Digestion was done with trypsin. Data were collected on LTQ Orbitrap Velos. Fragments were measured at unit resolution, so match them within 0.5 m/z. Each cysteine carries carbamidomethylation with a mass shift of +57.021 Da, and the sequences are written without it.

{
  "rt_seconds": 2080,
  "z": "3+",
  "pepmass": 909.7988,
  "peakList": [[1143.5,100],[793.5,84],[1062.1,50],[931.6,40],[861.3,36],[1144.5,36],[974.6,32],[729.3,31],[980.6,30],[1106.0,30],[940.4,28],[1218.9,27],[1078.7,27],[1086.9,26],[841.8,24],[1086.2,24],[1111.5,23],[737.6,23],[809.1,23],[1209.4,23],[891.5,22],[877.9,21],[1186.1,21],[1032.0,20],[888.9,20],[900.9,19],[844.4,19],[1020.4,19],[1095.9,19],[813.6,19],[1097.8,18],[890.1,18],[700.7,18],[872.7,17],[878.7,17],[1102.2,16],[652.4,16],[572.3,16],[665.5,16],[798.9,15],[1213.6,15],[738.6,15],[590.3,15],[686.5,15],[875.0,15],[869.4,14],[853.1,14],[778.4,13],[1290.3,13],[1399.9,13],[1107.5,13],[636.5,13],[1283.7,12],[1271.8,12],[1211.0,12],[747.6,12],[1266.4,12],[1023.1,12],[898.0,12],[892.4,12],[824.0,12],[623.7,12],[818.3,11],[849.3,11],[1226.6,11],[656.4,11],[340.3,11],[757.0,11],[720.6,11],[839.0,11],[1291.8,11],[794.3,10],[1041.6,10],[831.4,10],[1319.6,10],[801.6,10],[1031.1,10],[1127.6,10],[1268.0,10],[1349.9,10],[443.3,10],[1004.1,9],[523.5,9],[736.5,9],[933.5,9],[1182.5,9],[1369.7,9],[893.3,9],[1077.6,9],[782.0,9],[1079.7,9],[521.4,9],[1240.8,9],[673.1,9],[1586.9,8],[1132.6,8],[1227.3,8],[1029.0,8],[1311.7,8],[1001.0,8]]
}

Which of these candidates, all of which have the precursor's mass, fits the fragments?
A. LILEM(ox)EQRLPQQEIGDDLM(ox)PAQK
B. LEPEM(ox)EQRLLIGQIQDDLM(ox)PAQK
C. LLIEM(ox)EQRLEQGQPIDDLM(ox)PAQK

C, sequence LLIEM(ox)EQRLEQGQPIDDLM(ox)PAQK.

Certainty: 99%
Fragment ions:
443.3	y_4
590.3	y_5
818.3	y_7
933.5	y_8
1143.5	y_10
793.5	y_14++
340.3	b_3
1399.9	b_11
700.7	b_11++
898.0	b_15++
1227.3	b_21++
1311.7	y_12-NH3
636.5	y_11++ or b_10++
729.3	y_13++ or b_12++
1271.8	y_11 or b_10
1144.5	y_10 isotope